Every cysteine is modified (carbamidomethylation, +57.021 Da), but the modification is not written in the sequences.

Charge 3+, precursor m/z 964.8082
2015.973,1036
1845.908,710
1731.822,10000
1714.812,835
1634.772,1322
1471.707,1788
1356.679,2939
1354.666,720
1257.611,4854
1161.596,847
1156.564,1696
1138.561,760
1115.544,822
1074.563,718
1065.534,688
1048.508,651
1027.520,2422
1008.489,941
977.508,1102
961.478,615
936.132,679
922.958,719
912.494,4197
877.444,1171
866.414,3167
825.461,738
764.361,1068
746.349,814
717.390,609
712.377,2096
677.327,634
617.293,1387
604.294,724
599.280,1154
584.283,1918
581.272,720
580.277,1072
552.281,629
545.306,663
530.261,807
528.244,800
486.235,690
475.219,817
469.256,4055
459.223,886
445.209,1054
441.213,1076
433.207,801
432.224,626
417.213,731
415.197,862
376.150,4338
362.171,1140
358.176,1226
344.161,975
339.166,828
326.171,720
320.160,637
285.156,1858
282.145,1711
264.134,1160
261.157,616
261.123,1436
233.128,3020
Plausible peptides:
1. SPPYTAFLGNLPYDVTEDSIKDFFR: very strong
Modifications: none
Theoretical neutral mass: 2891.4018 Da
Intensity explained: 85%
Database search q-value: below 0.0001
Residues the ladder does not order: S1-P2, T5-A6, G9-N10, F23-R25
Identified fragments:
m/z 469.256: y3
m/z 584.283: y4
m/z 712.377: y5
m/z 825.461: y6
m/z 912.494: y7
m/z 1027.520: y8
m/z 1156.564: y9
m/z 1257.611: y10
m/z 1356.679: y11
m/z 1471.707: y12
m/z 1634.772: y13
m/z 1731.822: y14
m/z 866.414: y14++
m/z 922.958: y15++
m/z 2015.973: y17
m/z 1008.489: y17++
m/z 1138.561: y19++
m/z 1354.666: y23++
m/z 282.145: b3
m/z 445.209: b4
m/z 617.293: b6
m/z 764.361: b7
m/z 877.444: b8
m/z 1048.508: b10
m/z 1161.596: b11
m/z 264.134: b3-H2O
m/z 528.244: b5-H2O
m/z 599.280: b6-H2O
m/z 746.349: b7-H2O
m/z 417.213: a4
m/z 233.128: internal PY-CO
m/z 261.123: internal PY
m/z 261.157: internal FL
m/z 285.156: internal LGN
m/z 320.160: internal TAF
m/z 344.161: internal PYT-H2O
m/z 358.176: internal PPY
m/z 362.171: internal PYT
m/z 376.150: internal PYD
m/z 432.224: internal FLGN
m/z 433.207: internal PYTA
m/z 459.223: internal PPYT
m/z 475.219: internal PYDV
m/z 530.261: internal PPYTA
m/z 580.277: internal PYTAF
m/z 677.327: internal PPYTAF

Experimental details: The sample derives from Dicentrarchus labrax. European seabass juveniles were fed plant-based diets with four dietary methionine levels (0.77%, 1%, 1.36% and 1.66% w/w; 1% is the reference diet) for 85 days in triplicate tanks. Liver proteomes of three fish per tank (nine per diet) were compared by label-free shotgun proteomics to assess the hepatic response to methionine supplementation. Recorded for this sample: material: liver; time: 85 days of feeding. The peptides result from digestion with trypsin. Note that the instrument was Q Exactive.